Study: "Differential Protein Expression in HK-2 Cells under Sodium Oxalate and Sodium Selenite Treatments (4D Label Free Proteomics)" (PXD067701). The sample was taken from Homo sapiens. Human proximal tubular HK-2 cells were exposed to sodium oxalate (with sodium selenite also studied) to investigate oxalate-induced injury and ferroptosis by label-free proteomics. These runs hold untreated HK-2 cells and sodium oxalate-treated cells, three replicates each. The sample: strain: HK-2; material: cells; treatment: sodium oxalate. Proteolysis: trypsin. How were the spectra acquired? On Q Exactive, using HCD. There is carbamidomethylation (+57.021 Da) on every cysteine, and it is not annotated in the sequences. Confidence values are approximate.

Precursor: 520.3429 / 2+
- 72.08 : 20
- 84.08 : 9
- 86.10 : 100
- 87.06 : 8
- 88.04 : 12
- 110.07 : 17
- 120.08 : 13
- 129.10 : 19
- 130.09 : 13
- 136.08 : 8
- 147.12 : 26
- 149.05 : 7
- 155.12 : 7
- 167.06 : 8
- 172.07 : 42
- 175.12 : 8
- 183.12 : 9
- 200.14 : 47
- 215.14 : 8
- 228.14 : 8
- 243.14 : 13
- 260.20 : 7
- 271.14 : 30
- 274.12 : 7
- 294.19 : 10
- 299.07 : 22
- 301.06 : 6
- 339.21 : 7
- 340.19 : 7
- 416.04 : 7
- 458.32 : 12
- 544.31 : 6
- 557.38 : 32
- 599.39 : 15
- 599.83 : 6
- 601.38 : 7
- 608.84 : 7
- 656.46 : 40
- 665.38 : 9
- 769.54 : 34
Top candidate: GNVLVVVLAR (confident, 99%)
Mods: none | Elemental formula: C47H86N14O12 | Error: +15.6 ppm | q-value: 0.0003 | Peptide ends: one end was not made by the enzyme | Stretches of unproven order: G1-N2, V7-A9
Fragment annotation:
72.08,V immonium
86.10,L/I immonium
87.06,N immonium
172.07,b2
175.12,y1
271.14,b3
458.32,y4
557.38,y5
656.46,y6
769.54,y7